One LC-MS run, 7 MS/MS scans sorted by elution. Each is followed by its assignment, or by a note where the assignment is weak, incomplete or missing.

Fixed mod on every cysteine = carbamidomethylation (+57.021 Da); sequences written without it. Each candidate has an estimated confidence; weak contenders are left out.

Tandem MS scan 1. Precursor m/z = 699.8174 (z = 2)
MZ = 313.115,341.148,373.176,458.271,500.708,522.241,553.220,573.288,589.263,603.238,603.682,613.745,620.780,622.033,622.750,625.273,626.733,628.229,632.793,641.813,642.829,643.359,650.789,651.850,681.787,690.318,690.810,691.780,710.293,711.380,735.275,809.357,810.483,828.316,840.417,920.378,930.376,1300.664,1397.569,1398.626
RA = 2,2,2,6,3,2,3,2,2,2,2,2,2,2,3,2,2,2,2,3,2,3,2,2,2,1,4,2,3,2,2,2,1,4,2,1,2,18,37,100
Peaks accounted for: parent+ at 1398.626; y4+ at 458.271; parent-H2O++ at 690.810; y7+ at 809.357; y11++ at 620.780; y7-H3PO4+ at 711.380; y5+ at 625.273; y8-H3PO4+ at 840.417; y8-H2O+ at 920.378
Candidate peptides:
1. ASSSKESPS[Phospho]PSVR (confidence 80%)
2. ASSSKES[Phospho]PSPSVR (confidence 5%)
The fragments leave the site open.

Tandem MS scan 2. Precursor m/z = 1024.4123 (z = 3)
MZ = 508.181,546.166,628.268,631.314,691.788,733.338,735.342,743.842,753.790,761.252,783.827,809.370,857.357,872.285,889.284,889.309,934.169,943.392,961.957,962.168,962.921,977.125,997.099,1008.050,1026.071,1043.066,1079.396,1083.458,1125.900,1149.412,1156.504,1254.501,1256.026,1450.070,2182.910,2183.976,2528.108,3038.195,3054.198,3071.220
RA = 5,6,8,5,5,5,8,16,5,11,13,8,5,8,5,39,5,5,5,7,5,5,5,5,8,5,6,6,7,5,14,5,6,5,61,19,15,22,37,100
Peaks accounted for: parent+ at 3071.220; y20+ at 2182.910; b7+ at 889.309; y15++ at 783.827; b6+ at 761.252; y8+ at 735.342; b7-NH3+ at 872.285; b4+ at 546.166; y20-NH3++ at 1083.458; b9+ at 1149.412
Candidate peptides:
1. QSSY[Phospho]SQQPYNNQGQQQNM[Oxidation]ESSGSQGGR (confidence 60%)

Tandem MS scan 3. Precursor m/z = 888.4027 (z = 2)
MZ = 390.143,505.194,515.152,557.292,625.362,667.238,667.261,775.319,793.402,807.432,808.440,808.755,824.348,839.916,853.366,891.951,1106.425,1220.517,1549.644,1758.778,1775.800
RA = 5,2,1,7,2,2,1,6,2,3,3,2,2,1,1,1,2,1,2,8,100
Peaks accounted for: parent+ at 1775.800; b5+ at 557.292; y12++ at 775.319; y2+ at 390.143; b7+ at 807.432; y4+ at 667.238; y8+ at 1106.425; y12+ at 1549.644
Candidate peptides:
1. LISQDIHSNTYNY[Phospho]K (confidence 75%)
2. LISQDIHSNTY[Phospho]NYK (confidence 15%)
The fragments leave the site open.

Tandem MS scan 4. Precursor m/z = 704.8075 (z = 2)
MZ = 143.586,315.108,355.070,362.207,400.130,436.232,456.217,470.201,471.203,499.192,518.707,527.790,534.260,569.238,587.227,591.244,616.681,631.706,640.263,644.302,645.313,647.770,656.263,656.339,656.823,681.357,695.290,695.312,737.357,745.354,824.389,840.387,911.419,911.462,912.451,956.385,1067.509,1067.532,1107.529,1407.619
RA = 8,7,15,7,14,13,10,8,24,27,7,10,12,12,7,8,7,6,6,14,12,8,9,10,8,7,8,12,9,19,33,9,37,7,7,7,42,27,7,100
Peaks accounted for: y6+ at 745.354; b2+ at 355.070; y5+ at 644.302; y9++ at 527.790
Candidate peptides:
1. [Gln->pyro-Glu]-QY[Phospho]PLVTPNEER (confidence 90%)
Modified residues: cyclisation to pyroglutamate on the N-terminus and phosphorylation on Y2 | Monoisotopic mass: 1407.6072 Da

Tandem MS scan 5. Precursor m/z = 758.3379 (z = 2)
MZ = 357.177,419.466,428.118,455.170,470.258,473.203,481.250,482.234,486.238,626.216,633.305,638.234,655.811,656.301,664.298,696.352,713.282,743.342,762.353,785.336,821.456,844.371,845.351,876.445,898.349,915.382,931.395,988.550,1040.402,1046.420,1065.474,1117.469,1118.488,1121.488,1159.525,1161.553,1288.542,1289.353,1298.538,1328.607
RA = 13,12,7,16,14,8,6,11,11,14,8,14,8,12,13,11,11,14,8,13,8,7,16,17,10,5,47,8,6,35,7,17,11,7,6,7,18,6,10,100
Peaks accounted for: y7+ at 931.395; y8+ at 1046.420; y10+ at 1288.542; b4+ at 470.258; b3+ at 357.177; y6+ at 844.371; y9+ at 1159.525
Candidate peptides:
1. NIEIDSPY[Phospho]EISR (confidence 85%)
Modified residues: phosphorylation on Y8 | Monoisotopic mass: 1514.6654 Da

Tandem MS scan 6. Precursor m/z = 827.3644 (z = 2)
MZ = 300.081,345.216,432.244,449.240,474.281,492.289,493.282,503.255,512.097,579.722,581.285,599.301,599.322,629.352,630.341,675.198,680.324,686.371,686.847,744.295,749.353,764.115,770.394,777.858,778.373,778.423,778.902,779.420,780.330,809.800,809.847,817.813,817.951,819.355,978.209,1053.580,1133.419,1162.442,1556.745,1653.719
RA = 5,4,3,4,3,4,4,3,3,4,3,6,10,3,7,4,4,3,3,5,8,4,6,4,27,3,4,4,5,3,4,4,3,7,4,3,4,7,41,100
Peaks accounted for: parent+ at 1653.719; parent-H3PO4++ at 778.373; b10+ at 1162.442; b3-H3PO4+ at 300.081; y4+ at 492.289; y3+ at 345.216; y5+ at 629.352
Candidate peptides:
1. S[Phospho]DDGTQDLLHFPTK (confidence 85%)
Modified residues: phosphorylation on S1 | Monoisotopic mass: 1652.7083 Da

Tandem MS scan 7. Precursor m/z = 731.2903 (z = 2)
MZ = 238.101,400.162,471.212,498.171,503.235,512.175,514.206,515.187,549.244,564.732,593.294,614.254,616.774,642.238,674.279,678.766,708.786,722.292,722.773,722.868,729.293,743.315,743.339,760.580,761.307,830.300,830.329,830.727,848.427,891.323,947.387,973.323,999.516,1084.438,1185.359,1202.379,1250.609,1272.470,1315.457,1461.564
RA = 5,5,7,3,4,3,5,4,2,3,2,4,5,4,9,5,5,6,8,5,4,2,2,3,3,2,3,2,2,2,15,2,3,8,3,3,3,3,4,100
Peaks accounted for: parent+ at 1461.564; y6+ at 947.387; y7+ at 1084.438; parent-NH3++ at 722.773; internal FHW at 471.212; parent-H2O++ at 722.292; internal DFH at 400.162; b4+ at 515.187; y4-H2O+ at 614.254; b9+ at 1315.457; b8+ at 1202.379; y5+ at 761.307; b6+ at 830.300
Candidate peptides:
1. DDFHWEEY[Phospho]LK (confidence 99%)
Modified residues: phosphorylation on Y8 | Monoisotopic mass: 1460.5650 Da

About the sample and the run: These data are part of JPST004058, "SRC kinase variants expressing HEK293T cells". Sample species: Homo sapiens. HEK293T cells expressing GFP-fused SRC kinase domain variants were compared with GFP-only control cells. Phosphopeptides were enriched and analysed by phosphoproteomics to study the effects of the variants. The sample: strain: HEK293T; material: cell lysate; extract: TiO2 phosphopeptide enrichment. Peptides were generated by digestion with trypsin.